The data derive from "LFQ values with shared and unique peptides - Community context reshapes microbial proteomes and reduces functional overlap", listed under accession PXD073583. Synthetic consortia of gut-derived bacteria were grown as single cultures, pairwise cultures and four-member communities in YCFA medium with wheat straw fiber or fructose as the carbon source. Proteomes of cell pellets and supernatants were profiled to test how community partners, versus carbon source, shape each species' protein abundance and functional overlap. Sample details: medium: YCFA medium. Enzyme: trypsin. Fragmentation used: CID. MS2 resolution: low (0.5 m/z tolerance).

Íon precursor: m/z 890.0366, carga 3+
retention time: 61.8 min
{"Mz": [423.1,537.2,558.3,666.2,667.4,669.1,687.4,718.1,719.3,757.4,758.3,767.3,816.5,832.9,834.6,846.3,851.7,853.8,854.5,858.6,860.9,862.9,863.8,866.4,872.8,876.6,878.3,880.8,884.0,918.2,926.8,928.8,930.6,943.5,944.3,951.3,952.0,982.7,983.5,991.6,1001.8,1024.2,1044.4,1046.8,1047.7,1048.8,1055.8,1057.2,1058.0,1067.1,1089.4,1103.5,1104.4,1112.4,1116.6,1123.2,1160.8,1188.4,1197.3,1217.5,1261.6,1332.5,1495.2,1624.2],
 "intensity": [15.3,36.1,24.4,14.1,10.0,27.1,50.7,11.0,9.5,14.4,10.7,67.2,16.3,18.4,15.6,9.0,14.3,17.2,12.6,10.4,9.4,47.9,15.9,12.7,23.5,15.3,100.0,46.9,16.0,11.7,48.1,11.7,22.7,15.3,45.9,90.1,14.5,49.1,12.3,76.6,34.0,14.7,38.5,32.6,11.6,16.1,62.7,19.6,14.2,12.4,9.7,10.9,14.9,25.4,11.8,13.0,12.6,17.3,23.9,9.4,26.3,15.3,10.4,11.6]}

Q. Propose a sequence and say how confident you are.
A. AMELLEEQGDTDYENYTENM(+15.99)EK
ID confidence: 0.99

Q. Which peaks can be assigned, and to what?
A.
423.1	y_3
537.2	y_4
558.3	b_5
666.2	y_5
687.4	b_6
767.3	y_6
816.5	b_7
834.6	y_13 2+
853.8	y_14-H2O 2+
860.9	b_15-H2O 2+
862.9	y_14 2+
884.0	precursor-H2O 3+
926.8	y_15 2+
944.3	b_8
951.3	b_16 2+
983.5	b_9-H2O
991.6	y_16 2+
1001.8	b_17 2+
1044.4	y_8
1055.8	y_17 2+
1103.5	y_18-H2O 2+
1112.4	y_18 2+
1116.6	b_10
1217.5	b_11
1261.6	b_21 2+
1332.5	b_12

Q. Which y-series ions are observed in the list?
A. y3, y4, y5, y6, y8, y13, y14, y15, y16, y17 and y18.